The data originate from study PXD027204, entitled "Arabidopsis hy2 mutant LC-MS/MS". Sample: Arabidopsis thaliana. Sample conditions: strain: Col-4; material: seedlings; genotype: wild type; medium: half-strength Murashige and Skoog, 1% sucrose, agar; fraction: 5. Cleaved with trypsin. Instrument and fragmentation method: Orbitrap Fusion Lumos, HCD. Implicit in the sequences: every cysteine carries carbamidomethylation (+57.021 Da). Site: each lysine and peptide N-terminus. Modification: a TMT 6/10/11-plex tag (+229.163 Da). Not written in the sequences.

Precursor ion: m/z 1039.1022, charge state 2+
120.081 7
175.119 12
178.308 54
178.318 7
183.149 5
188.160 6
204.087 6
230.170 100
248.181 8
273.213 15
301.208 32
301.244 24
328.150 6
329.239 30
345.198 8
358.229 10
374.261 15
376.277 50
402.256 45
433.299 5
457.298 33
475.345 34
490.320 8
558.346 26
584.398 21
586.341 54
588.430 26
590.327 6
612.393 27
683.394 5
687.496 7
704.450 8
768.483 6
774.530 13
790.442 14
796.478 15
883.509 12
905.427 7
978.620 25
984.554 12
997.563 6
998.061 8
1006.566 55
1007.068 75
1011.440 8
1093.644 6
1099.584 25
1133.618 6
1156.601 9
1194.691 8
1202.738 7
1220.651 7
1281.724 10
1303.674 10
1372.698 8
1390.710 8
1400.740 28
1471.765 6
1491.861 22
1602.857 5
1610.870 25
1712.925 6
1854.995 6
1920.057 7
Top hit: VQEPLSTDGFSVIVK (prob. 0.99)
Modifications: only the fixed ones
Chemical formula: C89[13C]8H159N19[15N]2O28
Calculated mass: 2076.1873 Da
Cleavages seen: 14 of 14
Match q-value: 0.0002
Residues whose order the peaks leave open: none
Fragment assignments:
120.081 7 imm. F
175.119 12 ?
178.308 54 ?
178.318 7 ?
183.149 5 ?
188.160 6 ?
204.087 6 ?
230.170 100 cleaved tag
248.181 8 ?
273.213 15 ?
301.208 32 ?
301.244 24 a1
328.150 6 ?
329.239 30 b1
345.198 8 ?
358.229 10 ?
374.261 15 ?
376.277 50 y1
402.256 45 ?
433.299 5 ?
457.298 33 b2
475.345 34 y2
490.320 8 ?
558.346 26 a3
584.398 21 ?
586.341 54 b3
588.430 26 y3
590.327 6 ?
612.393 27 ?
683.394 5 b4
687.496 7 y4
704.450 8 ?
768.483 6 a5
774.530 13 y5
790.442 14 ?
796.478 15 b5
883.509 12 b6
905.427 7 ?
978.620 25 y7
984.554 12 b7
997.563 6 ?
998.061 8 ?
1006.566 55 ?
1007.068 75 ?
1011.440 8 ?
1093.644 6 y8
1099.584 25 b8
1133.618 6 ?
1156.601 9 b9
1194.691 8 y9
1202.738 7 ?
1220.651 7 ?
1281.724 10 y10
1303.674 10 b10
1372.698 8 b11-18
1390.710 8 b11
1400.740 28 ?
1471.765 6 b12-18
1491.861 22 y12
1602.857 5 b13
1610.870 25 ?
1712.925 6 ?
1854.995 6 ?
1920.057 7 ?